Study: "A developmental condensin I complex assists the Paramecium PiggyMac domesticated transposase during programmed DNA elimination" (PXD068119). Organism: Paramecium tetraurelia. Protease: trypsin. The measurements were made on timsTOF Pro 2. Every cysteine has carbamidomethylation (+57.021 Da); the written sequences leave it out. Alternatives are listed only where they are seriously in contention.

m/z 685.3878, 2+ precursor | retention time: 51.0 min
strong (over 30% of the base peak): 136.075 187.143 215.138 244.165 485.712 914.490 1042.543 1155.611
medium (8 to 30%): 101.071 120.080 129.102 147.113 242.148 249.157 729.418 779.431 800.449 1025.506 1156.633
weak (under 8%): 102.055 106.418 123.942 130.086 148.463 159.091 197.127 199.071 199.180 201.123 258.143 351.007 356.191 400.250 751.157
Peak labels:
imm(Q): 101.071
imm(E): 102.055
y1-H2O: 129.102
y1-NH3: 130.086
y1: 147.113
a2: 187.143
b2-H2O: 197.127
int. SI: 201.123
b2: 215.138
int. IQ: 242.148
y2: 244.165
int. SIG: 258.143
int. IQN: 356.191
y4: 400.250
y7: 729.418
y8: 800.449
y9: 914.490
y10: 1042.543
Peptide matches: {"TIIQNAESIGVPK": 0.99}
Modified residues: none
Monoisotopic mass: 1368.7613 Da
Bonds covered: 8 of 12
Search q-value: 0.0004
Measured neutral mass: 1368.761 Da